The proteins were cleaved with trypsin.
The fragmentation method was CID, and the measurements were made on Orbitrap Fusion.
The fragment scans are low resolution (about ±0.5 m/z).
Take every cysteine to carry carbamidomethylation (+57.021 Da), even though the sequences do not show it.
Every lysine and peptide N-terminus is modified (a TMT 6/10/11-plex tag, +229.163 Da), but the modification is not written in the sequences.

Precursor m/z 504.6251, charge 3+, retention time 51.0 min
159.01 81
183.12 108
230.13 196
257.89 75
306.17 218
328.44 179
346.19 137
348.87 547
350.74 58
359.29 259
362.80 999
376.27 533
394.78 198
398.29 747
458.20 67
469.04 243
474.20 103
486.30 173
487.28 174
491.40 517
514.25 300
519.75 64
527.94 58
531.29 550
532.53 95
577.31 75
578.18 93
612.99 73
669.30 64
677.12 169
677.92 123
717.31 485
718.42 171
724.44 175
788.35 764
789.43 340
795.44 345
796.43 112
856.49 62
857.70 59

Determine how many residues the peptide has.
Peptide length = 12 residues.

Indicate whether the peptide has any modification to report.
No.

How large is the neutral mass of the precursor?
Neutral mass: 1510.853 Da; formula: (m/z − 1.00728) × 3.

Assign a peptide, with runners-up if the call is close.
GVQPIAWGDALR
P(correct): 99%

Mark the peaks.
159.01	immonium W
306.17	b4++
359.29	y3+ or y6++
362.80	b5++
394.78	y7++
398.29	b6++
474.20	y4+
486.30	a3+
491.40	b7++
514.25	b3+
519.75	b8++
531.29	y5+
577.31	b9++
612.99	b10++
669.30	b11++
717.31	y6+
718.42	y6+ M+1
724.44	b5+
788.35	y7+
789.43	y7+ M+1
795.44	b6+
796.43	b6+ M+1

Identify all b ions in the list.
b3, b4, b5, b6, b7, b8, b9, b10 and b11.

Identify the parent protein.
Anaerobic glycerol-3-phosphate dehydrogenase subunit A (glpA, P0A9C1), residues 508 to 519.